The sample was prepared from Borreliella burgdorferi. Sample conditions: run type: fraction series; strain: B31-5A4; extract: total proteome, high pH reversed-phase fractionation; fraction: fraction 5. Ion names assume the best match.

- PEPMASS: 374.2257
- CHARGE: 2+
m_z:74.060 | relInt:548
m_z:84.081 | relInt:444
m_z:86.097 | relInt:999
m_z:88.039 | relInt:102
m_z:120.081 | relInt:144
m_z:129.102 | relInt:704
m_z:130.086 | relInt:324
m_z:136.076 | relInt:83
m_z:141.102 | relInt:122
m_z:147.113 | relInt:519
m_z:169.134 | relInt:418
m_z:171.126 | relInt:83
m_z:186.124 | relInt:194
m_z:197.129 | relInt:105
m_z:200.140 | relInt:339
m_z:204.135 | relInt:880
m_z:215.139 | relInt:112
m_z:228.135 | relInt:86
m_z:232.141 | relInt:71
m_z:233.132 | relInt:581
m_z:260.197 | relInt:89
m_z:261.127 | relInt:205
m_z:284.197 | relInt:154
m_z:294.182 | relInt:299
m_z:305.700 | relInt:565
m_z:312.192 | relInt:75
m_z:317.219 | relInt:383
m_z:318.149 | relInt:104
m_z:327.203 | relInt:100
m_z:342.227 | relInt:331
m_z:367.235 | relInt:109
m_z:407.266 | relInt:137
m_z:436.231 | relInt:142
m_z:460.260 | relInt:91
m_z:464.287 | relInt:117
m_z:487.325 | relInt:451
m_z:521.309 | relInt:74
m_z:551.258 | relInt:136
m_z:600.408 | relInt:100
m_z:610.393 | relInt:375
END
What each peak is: 84.081 Imm-K-17; 86.097 Imm-L/I; 129.102 y1-18; 130.086 y1-17; 147.113 y1; 186.124 y2-18; 197.129 b2-64; 204.135 y2; 233.132 a2; 261.127 b2; 284.197 int. LGL; 317.219 y3; 318.149 b3; 342.227 p-64^2+; 367.235 b4-64; 487.325 y5; 600.408 y6
First choice: M[+15.9949]LGLIGK - near certain, 99%
Theoretical neutral mass: 746.4360 Da | Precursor error: +1.1 ppm | Cleavages seen: 6 of 6 | Precursor neutral mass: 746.437 Da